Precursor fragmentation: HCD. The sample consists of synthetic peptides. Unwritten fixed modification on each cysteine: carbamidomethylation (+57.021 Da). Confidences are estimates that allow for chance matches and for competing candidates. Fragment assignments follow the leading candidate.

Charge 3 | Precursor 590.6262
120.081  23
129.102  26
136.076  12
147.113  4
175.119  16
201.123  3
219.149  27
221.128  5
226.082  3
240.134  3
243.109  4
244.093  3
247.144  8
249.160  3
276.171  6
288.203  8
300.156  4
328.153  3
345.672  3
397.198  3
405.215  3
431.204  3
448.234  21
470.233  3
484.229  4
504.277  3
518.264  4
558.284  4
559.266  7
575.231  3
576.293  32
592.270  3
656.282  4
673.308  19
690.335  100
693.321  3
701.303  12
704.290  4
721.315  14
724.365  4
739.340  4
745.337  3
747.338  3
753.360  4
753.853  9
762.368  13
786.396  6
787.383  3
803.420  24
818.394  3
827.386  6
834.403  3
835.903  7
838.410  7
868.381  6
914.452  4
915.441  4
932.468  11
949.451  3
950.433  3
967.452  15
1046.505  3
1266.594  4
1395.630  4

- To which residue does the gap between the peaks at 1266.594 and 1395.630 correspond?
  The residue mass of glutamate (E) is 129.043, which matches the gap of 129.036.

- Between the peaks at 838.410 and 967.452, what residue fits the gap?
  The gap amounts to 129.042; the matching residue is glutamate (E) at residue mass 129.043.

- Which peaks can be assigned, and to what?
  175.119: y1, 288.203: y2, 448.234: y3, 576.293: y4, 690.335: y5, 345.672: y5²⁺, 803.420: y6, 932.468: y7, 1046.505: y8, 1266.594: y10, 1395.630: y11, 762.368: y12²⁺, 835.903: y13²⁺, 247.144: b2, 504.277: b4, 724.365: b6, 838.410: b7, 967.452: b8, 484.229: b8²⁺, 431.204: y3-NH3, 558.284: y4-H2O, 559.266: y4-NH3, 673.308: y5-NH3, 786.396: y6-NH3, 914.452: y7-H2O, 915.441: y7-NH3, 753.360: y12-H2O²⁺, 753.853: y12-NH3²⁺, 827.386: y13-NH3²⁺, 950.433: b8-NH3, 219.149: a2, 226.082: internal NE-H2O, 243.109: internal NQ, 244.093: internal NE, 276.171: internal FK, 405.215: internal FKE, 120.081: imm. F, 136.076: imm. Y

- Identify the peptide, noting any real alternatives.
  VFKEGYNELNQCLR
Probability: 99%

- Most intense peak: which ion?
  The annotation at m/z 690.335 is y5, which stands for the last 5 residues (NQCLR), charge 1+.

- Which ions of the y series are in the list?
  y1, y2, y3, y4, y5, y6, y7, y8, y10, y11, y12 and y13.